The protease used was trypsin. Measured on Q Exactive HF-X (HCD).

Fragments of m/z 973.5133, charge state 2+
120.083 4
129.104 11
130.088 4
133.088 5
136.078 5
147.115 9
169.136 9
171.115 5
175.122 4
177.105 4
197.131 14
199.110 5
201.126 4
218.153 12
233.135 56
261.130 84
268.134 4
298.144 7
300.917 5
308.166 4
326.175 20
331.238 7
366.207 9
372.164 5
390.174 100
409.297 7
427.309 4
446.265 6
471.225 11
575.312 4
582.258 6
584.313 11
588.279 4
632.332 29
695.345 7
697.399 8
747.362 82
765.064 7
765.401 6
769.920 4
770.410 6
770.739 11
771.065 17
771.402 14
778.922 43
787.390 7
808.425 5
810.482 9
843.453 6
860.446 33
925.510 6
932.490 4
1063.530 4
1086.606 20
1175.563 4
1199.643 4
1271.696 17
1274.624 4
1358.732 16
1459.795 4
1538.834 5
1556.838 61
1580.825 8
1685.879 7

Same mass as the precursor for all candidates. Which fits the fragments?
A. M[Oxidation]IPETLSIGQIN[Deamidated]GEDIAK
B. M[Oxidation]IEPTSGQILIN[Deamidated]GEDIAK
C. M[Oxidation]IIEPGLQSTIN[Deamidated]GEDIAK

B, i.e. M[Oxidation]IEPTSGQILIN[Deamidated]GEDIAK. The number of matched b and y ions is 13 for A, 17 for B and 12 for C.

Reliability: high, 99%
Peak labels: 129.104 (y_1-H2O), 130.088 (y_1-NH3), 147.115 (y_1), 171.115 (int(PT-CO)), 197.131 (b_2-CH4SO), 199.110 (int(PT)), 201.126 (y_2-NH3), 218.153 (y_2), 233.135 (a_2), 261.130 (b_2), 326.175 (b_3-CH4SO), 331.238 (y_3), 372.164 (b_3-H2O), 390.174 (b_3), 446.265 (y_4), 471.225 (int(PTSGQ)), 575.312 (y_5), 584.313 (int(PTSGQI)), 588.279 (b_5), 632.332 (y_6), 747.362 (y_7), 769.920 (y_15-H2O++), 770.410 (y_15-NH3++), 778.922 (y_15++), 860.446 (y_8), 1199.643 (b_11), 1271.696 (y_12), 1358.732 (y_13), 1538.834 (y_15-H2O), 1556.838 (y_15), 1685.879 (y_16)